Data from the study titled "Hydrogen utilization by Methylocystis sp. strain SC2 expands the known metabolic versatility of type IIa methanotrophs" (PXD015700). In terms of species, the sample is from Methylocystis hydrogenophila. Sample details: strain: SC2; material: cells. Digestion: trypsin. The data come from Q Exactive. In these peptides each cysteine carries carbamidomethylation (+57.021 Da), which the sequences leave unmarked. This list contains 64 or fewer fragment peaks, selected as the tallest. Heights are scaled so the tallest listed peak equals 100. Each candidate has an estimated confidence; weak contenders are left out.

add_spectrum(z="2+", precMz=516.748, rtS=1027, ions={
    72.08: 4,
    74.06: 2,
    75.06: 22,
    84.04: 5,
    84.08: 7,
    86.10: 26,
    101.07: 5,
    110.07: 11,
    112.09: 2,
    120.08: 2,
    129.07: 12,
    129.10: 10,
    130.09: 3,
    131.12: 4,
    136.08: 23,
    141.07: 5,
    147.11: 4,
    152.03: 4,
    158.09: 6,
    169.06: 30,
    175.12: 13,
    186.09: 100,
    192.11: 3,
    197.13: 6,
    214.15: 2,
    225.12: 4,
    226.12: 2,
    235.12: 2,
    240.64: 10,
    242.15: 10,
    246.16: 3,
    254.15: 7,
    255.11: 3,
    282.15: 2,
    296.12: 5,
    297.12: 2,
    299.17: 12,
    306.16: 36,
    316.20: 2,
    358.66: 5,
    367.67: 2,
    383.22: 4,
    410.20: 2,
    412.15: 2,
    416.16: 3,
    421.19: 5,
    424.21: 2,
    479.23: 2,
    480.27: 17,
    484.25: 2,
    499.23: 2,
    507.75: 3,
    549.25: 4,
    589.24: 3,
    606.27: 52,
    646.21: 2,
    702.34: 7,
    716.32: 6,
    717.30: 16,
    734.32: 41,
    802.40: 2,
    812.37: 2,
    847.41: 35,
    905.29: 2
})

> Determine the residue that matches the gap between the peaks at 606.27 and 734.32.
A gap of 128.05 fits glutamine (Q), residue mass 128.06.

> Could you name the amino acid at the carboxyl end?
R, arginine.

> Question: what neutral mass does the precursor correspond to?
Applying (m/z − 1.00728) × 2 yields 1031.481 Da.

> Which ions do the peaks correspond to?
186.09	b2
606.27	y5
734.32	y6
306.16	y2
847.41	y7
169.06	b2-NH3
86.10	imm L/I
717.30	y6-NH3
175.12	y1
299.17	b3
242.15	int. QI
158.09	a2
716.32	y6-H2O
101.07	imm Q
358.66	y6-H2O++
84.04	imm Q-NH3
421.19	y3
549.25	y4
507.75	precursor-H2O++
589.24	y5-NH3
424.21	y7++
282.15	b3-NH3
484.25	b5
410.20	b4-NH3
367.67	y6++
112.09	imm R-NH3
479.23	y8-H2O++
214.15	int. QI-CO

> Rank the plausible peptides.
* GQIQGQDMR: 99%
Probable co-eluting peptide: DYHDDDSGYPHAR, 3+, precursor 516.54. Ions: y2 246.16, y3 383.22, b3 416.16, y4 480.27, b5 646.21, b8 905.29